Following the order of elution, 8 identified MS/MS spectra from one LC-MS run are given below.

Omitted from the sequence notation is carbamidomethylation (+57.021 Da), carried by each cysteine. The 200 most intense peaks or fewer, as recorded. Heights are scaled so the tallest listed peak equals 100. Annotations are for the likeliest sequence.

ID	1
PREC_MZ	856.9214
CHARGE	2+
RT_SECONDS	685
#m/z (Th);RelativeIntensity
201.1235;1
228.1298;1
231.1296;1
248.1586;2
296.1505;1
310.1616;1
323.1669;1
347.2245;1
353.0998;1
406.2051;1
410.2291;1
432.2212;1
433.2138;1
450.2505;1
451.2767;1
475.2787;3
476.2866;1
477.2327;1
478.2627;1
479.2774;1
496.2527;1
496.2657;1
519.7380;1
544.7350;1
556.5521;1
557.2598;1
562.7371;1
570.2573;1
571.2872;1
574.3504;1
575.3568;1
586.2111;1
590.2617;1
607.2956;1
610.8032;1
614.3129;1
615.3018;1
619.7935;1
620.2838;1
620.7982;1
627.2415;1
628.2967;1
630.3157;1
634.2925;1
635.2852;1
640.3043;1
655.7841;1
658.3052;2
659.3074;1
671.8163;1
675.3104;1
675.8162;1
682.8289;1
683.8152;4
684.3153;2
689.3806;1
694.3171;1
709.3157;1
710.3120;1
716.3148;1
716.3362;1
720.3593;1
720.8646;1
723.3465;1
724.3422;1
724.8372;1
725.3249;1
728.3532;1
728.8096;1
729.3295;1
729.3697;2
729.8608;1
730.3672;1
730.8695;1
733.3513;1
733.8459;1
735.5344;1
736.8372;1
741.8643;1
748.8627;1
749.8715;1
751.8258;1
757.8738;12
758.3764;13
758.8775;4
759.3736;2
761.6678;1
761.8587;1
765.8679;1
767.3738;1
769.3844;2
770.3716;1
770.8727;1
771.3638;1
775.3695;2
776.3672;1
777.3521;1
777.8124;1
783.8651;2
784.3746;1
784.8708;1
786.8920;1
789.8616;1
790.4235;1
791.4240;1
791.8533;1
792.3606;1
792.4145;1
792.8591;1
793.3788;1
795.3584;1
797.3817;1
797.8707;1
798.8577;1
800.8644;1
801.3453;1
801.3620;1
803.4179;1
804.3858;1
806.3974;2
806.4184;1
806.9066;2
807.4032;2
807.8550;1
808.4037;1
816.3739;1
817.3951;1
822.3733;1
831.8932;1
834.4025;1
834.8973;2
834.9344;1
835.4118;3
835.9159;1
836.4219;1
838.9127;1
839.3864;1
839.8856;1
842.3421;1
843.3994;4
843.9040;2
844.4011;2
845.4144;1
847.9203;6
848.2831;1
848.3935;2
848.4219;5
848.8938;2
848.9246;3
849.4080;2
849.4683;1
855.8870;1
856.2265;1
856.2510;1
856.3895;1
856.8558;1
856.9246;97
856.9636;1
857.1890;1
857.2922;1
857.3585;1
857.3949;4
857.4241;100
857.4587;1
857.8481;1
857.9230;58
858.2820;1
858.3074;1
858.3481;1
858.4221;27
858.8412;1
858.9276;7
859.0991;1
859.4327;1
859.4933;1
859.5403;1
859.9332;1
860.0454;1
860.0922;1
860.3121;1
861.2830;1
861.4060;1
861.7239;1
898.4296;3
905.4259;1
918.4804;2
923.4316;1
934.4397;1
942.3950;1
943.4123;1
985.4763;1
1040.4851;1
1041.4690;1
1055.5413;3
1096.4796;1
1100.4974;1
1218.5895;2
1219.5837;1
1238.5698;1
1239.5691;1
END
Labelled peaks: {"201.1235": "int VT", "228.1298": "a3", "231.1296": "y2-NH3", "248.1586": "y2", "323.1669": "int PGPA", "347.2245": "y3", "406.2051": "b5-H2O", "475.2787": "y4", "476.2866": "y4 13C", "477.2327": "b6-H2O", "570.2573": "b11^2", "574.3504": "y5", "575.3568": "y5 13C", "619.7935": "b12^2", "630.3157": "a7", "640.3043": "b7-H2O", "658.3052": "b7", "659.3074": "b7 13C", "675.3104": "b13-NH3^2", "675.8162": "b13-NH3^2 13C", "683.8152": "b13^2", "684.3153": "b13^2 13C", "689.3806": "y6", "720.3593": "y13-H2O^2", "720.8646": "y13-NH3^2", "724.3422": "b14-H2O^2", "724.8372": "b14-NH3^2", "729.3697": "y13^2", "733.3513": "b14^2", "748.8627": "y14-H2O^2", "757.8738": "y14^2", "758.3764": "y14^2 13C", "758.8775": "y14^2 13C2", "759.3736": "y14^2 13C3", "767.3738": "a8", "775.3695": "b15-NH3^2", "777.3521": "b8-H2O", "783.8651": "b15^2", "790.4235": "y7", "791.4240": "y7 13C", "795.3584": "b8", "806.3974": "y15^2", "847.9203": "parent-H2O^2", "848.4219": "parent-H2O^2 13C", "848.9246": "parent-H2O^2 13C2", "856.9246": "parent^2", "905.4259": "b9-H2O", "918.4804": "y8", "923.4316": "b9", "1055.5413": "y9", "1218.5895": "y10", "1219.5837": "y10 13C", "1238.5698": "b12", "1239.5691": "b12 13C"}
Candidates:
  TPGPAAYHQTDVQVTK, probability 0.99
Explained intensity: 39%

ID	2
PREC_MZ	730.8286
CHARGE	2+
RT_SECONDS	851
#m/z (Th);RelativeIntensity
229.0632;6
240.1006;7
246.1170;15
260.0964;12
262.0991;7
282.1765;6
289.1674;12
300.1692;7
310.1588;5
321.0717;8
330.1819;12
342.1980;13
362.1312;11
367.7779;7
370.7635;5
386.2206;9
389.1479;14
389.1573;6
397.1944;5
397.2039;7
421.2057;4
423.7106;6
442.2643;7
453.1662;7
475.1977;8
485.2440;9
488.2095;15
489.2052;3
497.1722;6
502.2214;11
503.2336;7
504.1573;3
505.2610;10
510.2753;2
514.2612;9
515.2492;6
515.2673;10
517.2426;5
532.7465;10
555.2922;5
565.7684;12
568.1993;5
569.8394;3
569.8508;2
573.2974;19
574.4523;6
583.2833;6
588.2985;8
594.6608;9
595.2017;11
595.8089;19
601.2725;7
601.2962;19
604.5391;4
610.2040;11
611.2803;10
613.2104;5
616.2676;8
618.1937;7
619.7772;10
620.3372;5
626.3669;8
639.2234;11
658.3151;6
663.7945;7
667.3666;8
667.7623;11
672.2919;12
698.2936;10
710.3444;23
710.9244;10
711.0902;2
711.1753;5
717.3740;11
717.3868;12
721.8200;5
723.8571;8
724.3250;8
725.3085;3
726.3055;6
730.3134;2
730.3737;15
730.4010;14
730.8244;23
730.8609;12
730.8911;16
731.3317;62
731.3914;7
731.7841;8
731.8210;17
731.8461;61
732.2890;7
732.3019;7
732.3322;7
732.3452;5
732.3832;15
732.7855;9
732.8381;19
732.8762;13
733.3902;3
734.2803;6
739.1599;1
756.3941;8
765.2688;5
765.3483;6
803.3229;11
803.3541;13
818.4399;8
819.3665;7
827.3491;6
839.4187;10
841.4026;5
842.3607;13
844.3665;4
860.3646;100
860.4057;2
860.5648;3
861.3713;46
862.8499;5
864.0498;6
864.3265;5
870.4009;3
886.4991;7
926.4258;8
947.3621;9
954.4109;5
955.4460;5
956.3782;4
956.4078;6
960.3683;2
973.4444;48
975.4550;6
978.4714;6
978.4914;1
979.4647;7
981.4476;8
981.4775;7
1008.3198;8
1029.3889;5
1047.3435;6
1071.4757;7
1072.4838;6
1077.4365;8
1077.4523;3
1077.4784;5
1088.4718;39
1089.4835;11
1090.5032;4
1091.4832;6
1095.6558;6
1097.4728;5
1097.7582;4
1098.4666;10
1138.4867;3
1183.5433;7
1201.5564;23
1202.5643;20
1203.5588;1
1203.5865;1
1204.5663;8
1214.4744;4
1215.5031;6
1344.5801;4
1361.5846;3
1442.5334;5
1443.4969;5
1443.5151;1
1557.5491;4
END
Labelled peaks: {"342.1980": "int IDL", "488.2095": "b4", "514.2612": "y4", "573.2974": "a5", "583.2833": "b5-H2O", "601.2725": "y11^2", "601.2962": "b5", "658.3151": "b6", "672.2919": "y12-H2O^2", "698.2936": "y6-H2O", "721.8200": "parent-H2O^2", "730.8244": "parent^2", "803.3541": "y7", "842.3607": "b8-H2O", "860.3646": "y8", "861.3713": "y8 13C", "955.4460": "y9-H2O", "956.4078": "y9-NH3", "973.4444": "y9", "1088.4718": "y10", "1089.4835": "y10 13C", "1183.5433": "y11-H2O", "1201.5564": "y11", "1202.5643": "y11 13C", "1203.5588": "y11 13C2", "1344.5801": "y12-NH3", "1361.5846": "y12"}
Candidates:
  VCIDLGSDSEHTK, probability 0.99
Explained intensity: 30%

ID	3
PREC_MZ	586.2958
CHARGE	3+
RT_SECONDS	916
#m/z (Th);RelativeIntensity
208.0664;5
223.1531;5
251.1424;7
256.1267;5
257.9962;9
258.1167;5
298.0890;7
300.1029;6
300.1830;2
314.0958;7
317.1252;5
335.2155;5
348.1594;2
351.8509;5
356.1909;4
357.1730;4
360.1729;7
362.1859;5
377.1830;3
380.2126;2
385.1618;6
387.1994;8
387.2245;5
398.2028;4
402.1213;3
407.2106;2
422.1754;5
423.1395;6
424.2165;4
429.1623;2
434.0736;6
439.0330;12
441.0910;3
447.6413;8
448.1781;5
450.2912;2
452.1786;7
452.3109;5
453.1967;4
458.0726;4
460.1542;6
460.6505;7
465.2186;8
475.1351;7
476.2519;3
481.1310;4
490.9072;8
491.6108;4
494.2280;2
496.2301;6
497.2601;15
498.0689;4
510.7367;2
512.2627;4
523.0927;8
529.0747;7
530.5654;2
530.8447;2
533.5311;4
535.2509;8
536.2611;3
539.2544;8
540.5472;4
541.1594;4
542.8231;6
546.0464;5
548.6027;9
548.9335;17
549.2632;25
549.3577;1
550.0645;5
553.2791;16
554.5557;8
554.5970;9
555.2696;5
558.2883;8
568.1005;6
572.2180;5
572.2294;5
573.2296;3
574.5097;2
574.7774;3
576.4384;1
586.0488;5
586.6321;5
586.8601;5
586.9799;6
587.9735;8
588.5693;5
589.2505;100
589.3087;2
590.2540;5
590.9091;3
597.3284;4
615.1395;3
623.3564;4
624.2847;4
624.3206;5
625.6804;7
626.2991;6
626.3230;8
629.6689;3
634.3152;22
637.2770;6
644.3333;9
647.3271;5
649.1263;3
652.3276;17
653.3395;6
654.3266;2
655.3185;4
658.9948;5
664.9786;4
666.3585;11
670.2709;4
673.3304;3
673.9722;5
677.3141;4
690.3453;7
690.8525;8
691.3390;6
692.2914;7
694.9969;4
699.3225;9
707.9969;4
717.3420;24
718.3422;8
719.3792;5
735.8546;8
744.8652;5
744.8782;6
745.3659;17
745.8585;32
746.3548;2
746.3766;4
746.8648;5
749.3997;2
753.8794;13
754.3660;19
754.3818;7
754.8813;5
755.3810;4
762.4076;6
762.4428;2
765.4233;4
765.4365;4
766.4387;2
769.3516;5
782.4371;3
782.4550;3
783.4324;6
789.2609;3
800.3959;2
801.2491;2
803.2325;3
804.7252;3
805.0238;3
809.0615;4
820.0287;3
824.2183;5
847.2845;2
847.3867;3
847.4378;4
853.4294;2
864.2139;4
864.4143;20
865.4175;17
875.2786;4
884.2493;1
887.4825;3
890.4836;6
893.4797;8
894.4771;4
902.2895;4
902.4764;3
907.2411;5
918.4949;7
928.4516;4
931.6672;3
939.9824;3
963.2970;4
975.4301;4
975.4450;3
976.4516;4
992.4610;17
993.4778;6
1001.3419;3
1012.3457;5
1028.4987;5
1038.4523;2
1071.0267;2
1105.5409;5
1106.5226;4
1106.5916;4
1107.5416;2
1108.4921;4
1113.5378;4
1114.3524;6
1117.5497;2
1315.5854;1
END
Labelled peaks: {"223.1531": "a2", "362.1859": "b3-NH3", "512.2627": "b9-NH3^2", "535.2509": "b5-H2O", "548.6027": "y14^3", "548.9335": "y14^3 13C", "549.2632": "y14^3 13C2", "553.2791": "b5", "572.2294": "y5-NH3", "573.2296": "y5-NH3 13C", "589.2505": "y5", "590.2540": "y5 13C", "634.3152": "b6-H2O", "652.3276": "b6", "690.8525": "b12^2", "717.3420": "y6", "718.3422": "y6 13C", "744.8782": "y13-H2O^2", "745.3659": "y13-NH3^2", "753.8794": "y13^2", "754.3818": "y13^2 13C", "754.8813": "y13^2 13C2", "755.3810": "y13^2 13C3", "765.4233": "b7", "847.3867": "y7-NH3", "864.4143": "y7", "865.4175": "y7 13C", "893.4797": "b8", "894.4771": "b8 13C", "975.4450": "y8-NH3", "992.4610": "y8", "1105.5409": "y9"}
Candidates:
  LHQSSVLQFKPDSDR, probability 0.90
Explained intensity: 33%

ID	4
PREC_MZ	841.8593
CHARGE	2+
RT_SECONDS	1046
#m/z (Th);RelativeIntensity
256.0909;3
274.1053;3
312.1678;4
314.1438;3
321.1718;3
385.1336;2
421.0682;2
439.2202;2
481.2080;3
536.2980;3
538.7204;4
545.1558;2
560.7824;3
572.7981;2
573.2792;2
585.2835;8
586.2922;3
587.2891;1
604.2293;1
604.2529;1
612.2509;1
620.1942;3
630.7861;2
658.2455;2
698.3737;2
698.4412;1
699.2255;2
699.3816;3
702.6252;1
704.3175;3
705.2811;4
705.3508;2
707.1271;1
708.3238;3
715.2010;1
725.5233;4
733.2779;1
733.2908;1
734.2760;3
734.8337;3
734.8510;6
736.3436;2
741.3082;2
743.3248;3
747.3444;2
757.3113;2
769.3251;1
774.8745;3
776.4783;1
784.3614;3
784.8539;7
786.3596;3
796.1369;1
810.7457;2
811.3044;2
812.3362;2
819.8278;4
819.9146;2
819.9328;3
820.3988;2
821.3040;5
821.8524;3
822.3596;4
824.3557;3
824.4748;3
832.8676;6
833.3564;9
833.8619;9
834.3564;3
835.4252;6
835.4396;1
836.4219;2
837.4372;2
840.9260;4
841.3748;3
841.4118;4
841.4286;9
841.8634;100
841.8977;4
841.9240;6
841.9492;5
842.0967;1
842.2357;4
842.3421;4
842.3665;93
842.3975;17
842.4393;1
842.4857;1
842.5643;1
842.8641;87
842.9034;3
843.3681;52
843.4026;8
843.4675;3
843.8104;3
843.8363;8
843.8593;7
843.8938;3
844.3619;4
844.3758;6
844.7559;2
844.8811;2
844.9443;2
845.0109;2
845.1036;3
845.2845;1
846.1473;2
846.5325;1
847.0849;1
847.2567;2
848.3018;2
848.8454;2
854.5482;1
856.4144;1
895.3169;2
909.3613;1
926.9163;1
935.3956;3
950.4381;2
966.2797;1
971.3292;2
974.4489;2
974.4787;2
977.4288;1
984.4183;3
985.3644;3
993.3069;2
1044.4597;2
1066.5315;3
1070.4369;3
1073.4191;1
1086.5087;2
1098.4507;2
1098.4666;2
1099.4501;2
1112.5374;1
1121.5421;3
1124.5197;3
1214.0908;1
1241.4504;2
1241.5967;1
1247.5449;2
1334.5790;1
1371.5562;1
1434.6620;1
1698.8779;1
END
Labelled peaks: {"256.0909": "b3-H2O", "274.1053": "b3", "385.1336": "b4-H2O", "545.1558": "b5-H2O", "560.7824": "y9^2", "585.2835": "y4", "586.2922": "y4 13C", "620.1942": "b6", "698.3737": "y5", "705.2811": "a7", "733.2779": "b7", "747.3444": "y12-NH3^2", "784.3614": "y13^2", "832.8676": "parent-H2O^2", "833.3564": "parent-NH3^2", "833.8619": "parent-NH3^2 13C", "834.3564": "parent-NH3^2 13C2", "835.4396": "y6", "841.8634": "parent^2", "848.3018": "b8", "985.3644": "b9", "1098.4507": "b10", "1099.4501": "b10 13C", "1371.5562": "b12"}
Candidates:
  DGTECGIDHICIHR, probability 0.99
Explained intensity: 25%

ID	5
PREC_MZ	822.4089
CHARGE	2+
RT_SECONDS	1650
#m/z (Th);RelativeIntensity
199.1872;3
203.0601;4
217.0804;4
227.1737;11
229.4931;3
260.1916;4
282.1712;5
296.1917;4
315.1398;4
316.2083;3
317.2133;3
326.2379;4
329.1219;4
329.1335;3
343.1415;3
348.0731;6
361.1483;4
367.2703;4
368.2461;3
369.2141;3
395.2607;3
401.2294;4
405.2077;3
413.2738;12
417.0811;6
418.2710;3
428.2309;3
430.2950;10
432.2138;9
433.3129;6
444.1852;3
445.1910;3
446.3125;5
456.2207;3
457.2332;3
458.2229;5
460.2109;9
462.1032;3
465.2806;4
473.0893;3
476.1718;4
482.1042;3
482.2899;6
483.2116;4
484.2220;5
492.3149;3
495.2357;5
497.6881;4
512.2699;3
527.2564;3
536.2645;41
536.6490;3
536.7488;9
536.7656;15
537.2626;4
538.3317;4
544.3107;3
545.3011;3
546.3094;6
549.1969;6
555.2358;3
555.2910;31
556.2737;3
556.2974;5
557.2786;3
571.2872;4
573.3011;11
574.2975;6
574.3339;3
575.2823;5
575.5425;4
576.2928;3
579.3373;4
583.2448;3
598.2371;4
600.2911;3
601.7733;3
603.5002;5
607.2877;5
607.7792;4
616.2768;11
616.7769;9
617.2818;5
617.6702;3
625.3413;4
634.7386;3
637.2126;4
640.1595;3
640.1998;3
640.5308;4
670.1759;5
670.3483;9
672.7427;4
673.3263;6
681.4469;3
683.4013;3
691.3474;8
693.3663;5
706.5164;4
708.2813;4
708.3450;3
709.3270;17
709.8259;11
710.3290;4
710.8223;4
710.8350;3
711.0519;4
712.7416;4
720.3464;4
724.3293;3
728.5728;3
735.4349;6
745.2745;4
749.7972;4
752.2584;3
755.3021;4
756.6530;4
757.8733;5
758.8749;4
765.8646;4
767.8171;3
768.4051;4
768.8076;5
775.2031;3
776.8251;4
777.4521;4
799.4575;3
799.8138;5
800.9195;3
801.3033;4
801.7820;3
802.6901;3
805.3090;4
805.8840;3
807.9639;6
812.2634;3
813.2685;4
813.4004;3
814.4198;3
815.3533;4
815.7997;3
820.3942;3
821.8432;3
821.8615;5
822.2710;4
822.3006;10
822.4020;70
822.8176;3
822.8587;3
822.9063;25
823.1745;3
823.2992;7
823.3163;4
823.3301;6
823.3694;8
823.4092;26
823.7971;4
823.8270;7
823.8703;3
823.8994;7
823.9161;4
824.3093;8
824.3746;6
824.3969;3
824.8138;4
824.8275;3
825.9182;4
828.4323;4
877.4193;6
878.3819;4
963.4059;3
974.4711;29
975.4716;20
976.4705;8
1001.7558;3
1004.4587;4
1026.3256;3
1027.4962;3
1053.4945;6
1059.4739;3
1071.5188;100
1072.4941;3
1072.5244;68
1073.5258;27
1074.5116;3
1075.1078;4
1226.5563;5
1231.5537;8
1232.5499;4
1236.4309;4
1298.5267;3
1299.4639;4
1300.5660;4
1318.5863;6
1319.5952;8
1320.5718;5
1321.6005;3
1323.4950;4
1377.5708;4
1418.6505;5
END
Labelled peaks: {"217.0804": "int SE", "227.1737": "b2", "260.1916": "y2", "317.2133": "y3", "326.2379": "b3", "395.2607": "b4-H2O", "401.2294": "y4-NH3", "413.2738": "b4", "444.1852": "int VSCP", "527.2564": "y11-H2O^2", "536.2645": "y11^2", "536.7656": "y11^2 13C", "537.2626": "y11^2 13C2", "555.2910": "b5-H2O", "556.2974": "b5-H2O 13C", "573.3011": "b5", "616.2768": "y12^2", "616.7769": "y12^2 13C", "617.2818": "y12^2 13C2", "670.3483": "b6", "691.3474": "y7", "709.3270": "y14^2", "709.8259": "y14^2 13C", "710.3290": "y14^2 13C2", "710.8350": "y14^2 13C3", "765.8646": "y15^2", "813.4004": "parent-H2O^2", "820.3942": "y8", "877.4193": "y9", "974.4711": "y10", "975.4716": "y10 13C", "976.4705": "y10 13C2", "1053.4945": "y11-H2O", "1071.5188": "y11", "1072.5244": "y11 13C", "1073.5258": "y11 13C2", "1226.5563": "b12", "1231.5537": "y12", "1232.5499": "y12 13C", "1300.5660": "y13-H2O", "1318.5863": "y13", "1319.5952": "y13 13C"}
Candidates:
  LIVSCPPGEGSETGIK, probability 0.99
Explained intensity: 42%

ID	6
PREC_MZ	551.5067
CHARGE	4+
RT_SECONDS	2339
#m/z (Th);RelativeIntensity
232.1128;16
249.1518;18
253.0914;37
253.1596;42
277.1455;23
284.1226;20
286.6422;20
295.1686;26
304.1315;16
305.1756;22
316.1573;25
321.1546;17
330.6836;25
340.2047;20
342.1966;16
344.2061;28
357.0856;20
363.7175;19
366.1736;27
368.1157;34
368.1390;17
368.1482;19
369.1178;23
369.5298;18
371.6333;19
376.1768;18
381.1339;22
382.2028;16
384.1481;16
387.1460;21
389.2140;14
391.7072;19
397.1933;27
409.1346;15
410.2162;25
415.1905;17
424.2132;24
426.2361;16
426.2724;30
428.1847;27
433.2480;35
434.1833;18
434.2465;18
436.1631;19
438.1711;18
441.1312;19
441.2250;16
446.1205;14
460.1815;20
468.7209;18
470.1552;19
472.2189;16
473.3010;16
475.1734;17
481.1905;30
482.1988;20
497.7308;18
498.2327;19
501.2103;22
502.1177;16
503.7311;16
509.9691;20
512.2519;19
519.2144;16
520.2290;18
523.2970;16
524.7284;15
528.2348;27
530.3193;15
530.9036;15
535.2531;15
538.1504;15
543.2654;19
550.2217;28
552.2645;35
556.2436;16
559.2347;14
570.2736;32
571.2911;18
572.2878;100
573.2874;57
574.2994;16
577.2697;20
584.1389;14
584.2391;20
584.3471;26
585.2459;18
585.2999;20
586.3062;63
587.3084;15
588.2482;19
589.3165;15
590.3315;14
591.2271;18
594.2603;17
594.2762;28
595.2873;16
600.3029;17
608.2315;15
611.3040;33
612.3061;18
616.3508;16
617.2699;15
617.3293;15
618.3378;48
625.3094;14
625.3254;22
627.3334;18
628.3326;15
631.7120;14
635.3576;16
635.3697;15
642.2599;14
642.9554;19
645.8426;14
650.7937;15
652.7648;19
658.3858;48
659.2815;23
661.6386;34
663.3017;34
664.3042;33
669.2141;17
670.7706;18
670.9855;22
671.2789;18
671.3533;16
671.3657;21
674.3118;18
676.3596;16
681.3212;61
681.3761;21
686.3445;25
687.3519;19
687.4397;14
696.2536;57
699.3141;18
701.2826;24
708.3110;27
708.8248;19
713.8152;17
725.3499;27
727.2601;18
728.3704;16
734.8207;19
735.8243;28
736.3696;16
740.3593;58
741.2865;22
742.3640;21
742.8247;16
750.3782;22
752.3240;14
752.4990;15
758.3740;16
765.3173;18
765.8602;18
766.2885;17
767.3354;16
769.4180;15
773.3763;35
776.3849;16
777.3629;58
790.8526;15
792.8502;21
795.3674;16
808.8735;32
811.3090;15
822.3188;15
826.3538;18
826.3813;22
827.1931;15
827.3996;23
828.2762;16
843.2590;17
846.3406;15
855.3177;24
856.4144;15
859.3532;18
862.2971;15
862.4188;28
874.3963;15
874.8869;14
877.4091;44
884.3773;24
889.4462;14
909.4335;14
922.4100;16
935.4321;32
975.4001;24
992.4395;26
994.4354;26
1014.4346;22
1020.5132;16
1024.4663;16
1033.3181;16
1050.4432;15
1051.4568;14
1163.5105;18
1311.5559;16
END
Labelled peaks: {"249.1518": "a2", "277.1455": "b2", "433.2480": "b3", "512.2519": "y4", "600.3029": "b5-NH3", "617.3293": "b5", "625.3254": "y5", "642.9554": "y16^3", "663.3017": "y11^2", "713.8152": "y12^2", "740.3593": "y6", "777.3629": "b6", "877.4091": "y7", "935.4321": "b8", "975.4001": "y8-NH3", "992.4395": "y8"}
Candidates:
  YLRPSCTGYIDHDISMFK, probability 0.90
Explained intensity: 11%

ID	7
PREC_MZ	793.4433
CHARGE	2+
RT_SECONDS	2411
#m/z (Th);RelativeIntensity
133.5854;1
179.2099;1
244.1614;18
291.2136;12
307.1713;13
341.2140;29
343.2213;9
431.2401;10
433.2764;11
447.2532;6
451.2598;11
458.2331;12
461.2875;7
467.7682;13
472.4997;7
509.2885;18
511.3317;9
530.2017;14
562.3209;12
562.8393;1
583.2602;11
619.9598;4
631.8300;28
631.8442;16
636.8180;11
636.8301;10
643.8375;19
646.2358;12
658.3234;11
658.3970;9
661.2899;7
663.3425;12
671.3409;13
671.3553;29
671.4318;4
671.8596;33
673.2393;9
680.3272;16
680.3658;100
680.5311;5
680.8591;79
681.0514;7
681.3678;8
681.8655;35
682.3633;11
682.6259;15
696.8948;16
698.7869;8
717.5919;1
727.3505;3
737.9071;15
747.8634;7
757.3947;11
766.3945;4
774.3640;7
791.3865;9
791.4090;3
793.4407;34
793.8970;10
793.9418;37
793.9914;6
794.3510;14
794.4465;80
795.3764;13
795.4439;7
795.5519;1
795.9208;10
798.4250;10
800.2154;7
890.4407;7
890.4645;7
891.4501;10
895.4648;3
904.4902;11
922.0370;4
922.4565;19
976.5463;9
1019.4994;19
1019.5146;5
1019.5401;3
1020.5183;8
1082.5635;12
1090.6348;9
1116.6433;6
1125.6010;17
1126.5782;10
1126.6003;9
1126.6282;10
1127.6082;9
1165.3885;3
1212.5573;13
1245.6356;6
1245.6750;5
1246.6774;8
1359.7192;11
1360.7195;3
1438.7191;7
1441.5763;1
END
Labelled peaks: {"244.1614": "y2", "341.2140": "y3", "461.2875": "b4", "509.2885": "b9^2", "631.8442": "y11^2", "671.3553": "y12-H2O^2", "671.8596": "b12^2", "680.3658": "y12^2", "904.4902": "b8", "1116.6433": "b10", "1125.6010": "y10", "1126.6003": "y10 13C", "1127.6082": "y10 13C2", "1245.6356": "y11-NH3", "1245.6750": "b11", "1246.6774": "b11 13C", "1359.7192": "y12", "1360.7195": "y12 13C"}
Candidates:
  LIPHTINDLVEPPK, probability 0.99
Explained intensity: 26%

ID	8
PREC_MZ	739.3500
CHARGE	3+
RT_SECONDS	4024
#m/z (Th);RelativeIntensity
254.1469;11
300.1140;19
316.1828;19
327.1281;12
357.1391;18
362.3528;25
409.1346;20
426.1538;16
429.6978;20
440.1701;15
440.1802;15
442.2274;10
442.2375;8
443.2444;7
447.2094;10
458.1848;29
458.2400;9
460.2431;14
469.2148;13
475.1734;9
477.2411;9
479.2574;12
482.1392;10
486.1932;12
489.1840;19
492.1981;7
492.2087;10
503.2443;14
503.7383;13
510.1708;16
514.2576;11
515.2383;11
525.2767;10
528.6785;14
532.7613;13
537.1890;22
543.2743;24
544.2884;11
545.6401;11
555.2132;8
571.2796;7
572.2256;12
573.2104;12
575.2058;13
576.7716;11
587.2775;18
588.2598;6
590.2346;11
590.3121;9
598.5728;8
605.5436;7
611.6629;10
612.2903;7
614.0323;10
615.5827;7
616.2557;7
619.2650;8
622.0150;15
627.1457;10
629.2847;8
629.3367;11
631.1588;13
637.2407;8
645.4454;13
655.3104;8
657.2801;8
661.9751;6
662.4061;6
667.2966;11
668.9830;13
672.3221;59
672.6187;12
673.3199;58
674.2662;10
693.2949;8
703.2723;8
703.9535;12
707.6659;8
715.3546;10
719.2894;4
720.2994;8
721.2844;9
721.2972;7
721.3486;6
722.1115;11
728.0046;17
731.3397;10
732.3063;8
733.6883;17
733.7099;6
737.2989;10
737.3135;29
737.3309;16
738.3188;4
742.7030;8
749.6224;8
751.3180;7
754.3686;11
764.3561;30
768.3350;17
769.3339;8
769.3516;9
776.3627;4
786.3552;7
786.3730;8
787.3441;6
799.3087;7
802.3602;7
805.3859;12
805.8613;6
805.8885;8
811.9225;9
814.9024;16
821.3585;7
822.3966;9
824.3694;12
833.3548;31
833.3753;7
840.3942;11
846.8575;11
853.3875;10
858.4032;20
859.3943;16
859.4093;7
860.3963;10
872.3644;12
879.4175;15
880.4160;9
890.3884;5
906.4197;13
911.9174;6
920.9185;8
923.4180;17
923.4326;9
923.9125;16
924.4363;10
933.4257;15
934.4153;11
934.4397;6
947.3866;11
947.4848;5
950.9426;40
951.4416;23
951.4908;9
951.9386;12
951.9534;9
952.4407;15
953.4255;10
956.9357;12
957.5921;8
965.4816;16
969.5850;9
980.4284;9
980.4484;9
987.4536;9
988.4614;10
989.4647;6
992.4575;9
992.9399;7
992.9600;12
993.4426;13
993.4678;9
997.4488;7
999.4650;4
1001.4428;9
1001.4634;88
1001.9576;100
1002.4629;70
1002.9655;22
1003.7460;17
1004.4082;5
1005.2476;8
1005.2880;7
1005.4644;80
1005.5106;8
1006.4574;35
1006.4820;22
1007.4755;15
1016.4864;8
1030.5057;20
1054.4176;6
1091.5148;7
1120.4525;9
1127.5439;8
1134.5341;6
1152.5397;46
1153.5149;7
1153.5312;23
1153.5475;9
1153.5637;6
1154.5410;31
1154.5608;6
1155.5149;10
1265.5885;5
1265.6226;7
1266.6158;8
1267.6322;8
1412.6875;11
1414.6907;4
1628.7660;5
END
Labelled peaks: {"316.1828": "b3", "429.6978": "y7^2", "442.2274": "b5-H2O", "442.2375": "y4", "460.2431": "b5", "503.2443": "y8^2", "525.2767": "y5-H2O", "543.2743": "y5", "576.7716": "y9^2", "655.3104": "y6-NH3", "672.3221": "y6", "733.6883": "parent-NH3^3", "786.3552": "b8-H2O", "787.3441": "b8-NH3", "805.3859": "y13-H2O^2", "805.8885": "y13-H2O^2 13C", "840.3942": "y7-H2O", "858.4032": "y7", "859.4093": "y7 13C", "933.4257": "b9-H2O", "934.4153": "b9-NH3", "950.9426": "y16^2", "951.4416": "y16^2 13C", "951.9386": "y16^2 13C2", "952.4407": "y16^2 13C3", "987.4536": "y8-H2O", "988.4614": "y8-NH3", "989.4647": "y8-NH3 13C", "992.4575": "y17-H2O^2", "992.9600": "y17-NH3^2", "993.4678": "y17-NH3^2 13C", "1001.4634": "y17^2", "1001.9576": "y17^2 13C", "1002.4629": "y17^2 13C2", "1002.9655": "y17^2 13C3", "1005.4644": "y8", "1134.5341": "y9-H2O", "1152.5397": "y9", "1153.5475": "y9 13C", "1154.5608": "y9 13C2", "1265.6226": "y10", "1266.6158": "y10 13C", "1412.6875": "y11"}
Candidates:
  TITGSETNFLFFWETHGTK, probability 0.90
Explained intensity: 34%

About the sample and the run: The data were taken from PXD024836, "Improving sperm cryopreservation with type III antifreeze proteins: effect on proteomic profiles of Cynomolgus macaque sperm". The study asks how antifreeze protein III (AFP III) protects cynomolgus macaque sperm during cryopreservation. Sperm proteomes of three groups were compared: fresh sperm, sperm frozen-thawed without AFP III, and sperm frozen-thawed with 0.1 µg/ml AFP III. Experimental condition: organism: Macaca fascicularis; material: sperm. Digestion was done with trypsin. Which instrument? timsTOF Pro.